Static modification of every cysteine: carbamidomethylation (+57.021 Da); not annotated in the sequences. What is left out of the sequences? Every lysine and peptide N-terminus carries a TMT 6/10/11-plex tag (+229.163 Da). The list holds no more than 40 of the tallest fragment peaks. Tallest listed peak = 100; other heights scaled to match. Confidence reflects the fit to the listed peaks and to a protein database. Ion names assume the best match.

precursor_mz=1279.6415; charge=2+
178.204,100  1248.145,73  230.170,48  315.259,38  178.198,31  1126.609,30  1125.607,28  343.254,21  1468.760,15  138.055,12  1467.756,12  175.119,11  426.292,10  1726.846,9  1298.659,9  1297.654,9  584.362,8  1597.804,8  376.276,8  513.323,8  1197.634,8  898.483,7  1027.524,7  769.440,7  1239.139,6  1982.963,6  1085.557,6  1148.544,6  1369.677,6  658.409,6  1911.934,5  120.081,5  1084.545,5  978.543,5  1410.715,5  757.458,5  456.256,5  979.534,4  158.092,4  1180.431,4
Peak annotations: [(120.081, "Imm-F"), (158.092, "y1-NH3"), (175.119, "y1"), (230.170, "intact tag"), (315.259, "a1"), (343.254, "b1"), (426.292, "b2-CH4SO"), (456.256, "y4-NH3"), (513.323, "b3-CH4SO"), (584.362, "b4-CH4SO"), (769.440, "b6-CH4SO"), (898.483, "b7-CH4SO"), (978.543, "y9"), (1027.524, "b8-CH4SO"), (1084.545, "b9-CH4SO"), (1085.557, "b9-CH4SO 13C"), (1125.607, "y10"), (1126.609, "y10 13C"), (1148.544, "b9"), (1197.634, "b10-CH4SO"), (1297.654, "y12"), (1298.659, "y12 13C"), (1369.677, "b12-CH4SO"), (1467.756, "y14"), (1468.760, "y14 13C")]
Proposed sequence: IM(ox)SAGQEEGIGDFGTYALNALR
Probability: 0.90
Mods: oxidation on M2
Formula: C108[13C]4H177N28[15N]O37S
Theoretical neutral mass: 2557.2685 Da
Intensity explained: 53%
Protein match: Dimethylglycine dehydrogenase, mitochondrial (Dmgdh, Q9DBT9)
Position in protein: 691-712
Organism: Mus musculus
Measured neutral mass: 2557.268 Da

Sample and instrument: Sample species: Mus musculus. Sample conditions: run type: fraction series; material: liver; genotype: Hlcs floxed; time: 24 h fasted; tmt mix: eGFP-injected control and iCre-injected Hlcs liver knockout; fraction: 5. The digestion used trypsin. MS2 spectra: HCD, acquired on Orbitrap Fusion Lumos.